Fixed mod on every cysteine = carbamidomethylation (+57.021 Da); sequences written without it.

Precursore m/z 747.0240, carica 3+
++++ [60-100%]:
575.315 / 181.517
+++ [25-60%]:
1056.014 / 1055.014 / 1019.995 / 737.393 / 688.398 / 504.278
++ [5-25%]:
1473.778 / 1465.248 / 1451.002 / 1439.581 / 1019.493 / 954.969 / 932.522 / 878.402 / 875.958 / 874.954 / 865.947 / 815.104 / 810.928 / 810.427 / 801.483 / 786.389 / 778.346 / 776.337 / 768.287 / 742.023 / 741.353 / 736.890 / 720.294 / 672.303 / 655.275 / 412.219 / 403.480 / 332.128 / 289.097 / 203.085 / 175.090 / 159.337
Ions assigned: 504.278 -> y4; 575.315 -> y5; 688.398 -> y6; 801.483 -> y7; 932.522 -> y8; 736.890 -> y13 2+; 810.427 -> y14 2+; 203.085 -> b2; 332.128 -> b3; 776.337 -> b13 2+; 865.947 -> y15-NH3 2+; 175.090 -> a2; 741.353 -> precursor-NH3 3+; 412.219 -> int PADK; 672.303 -> int PADKEM; 810.928 -> y14 2+ iso1
Best hit: MAECQFPADKEMILATVER (prob. 99%)
PTMs: only the fixed ones | Formula: C95H155N25O31S3 | Error: +0.8 ppm | Intensity explained: 42% | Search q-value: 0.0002 | From protein: Nephrocystin 3-like N-terminal domain-containing protein (CHLRE_01g039500v5, A0A2K3E799) | Organism: Chlamydomonas reinhardtii | Residues whose order the peaks leave open: M1-A2, C4-Q5, P7-E11, T16-R19

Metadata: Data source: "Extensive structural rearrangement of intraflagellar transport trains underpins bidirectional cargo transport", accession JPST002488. Origin (species): Chlamydomonas reinhardtii. Sample conditions: strain: CC-4422 (dhc1b-3, mt+); genotype: dhc1b-3 temperature-sensitive dynein-2 heavy chain mutant; material: cilia; treatment: 34 °C for 10 hours, in situ DSSO cross-linking; medium: Tris-acetate-phosphate (TAP); extract: DSSO cross-linked peptides, size exclusion chromatography fraction; fraction: SEC C4. Protease: trypsin. The instrument was Orbitrap Eclipse.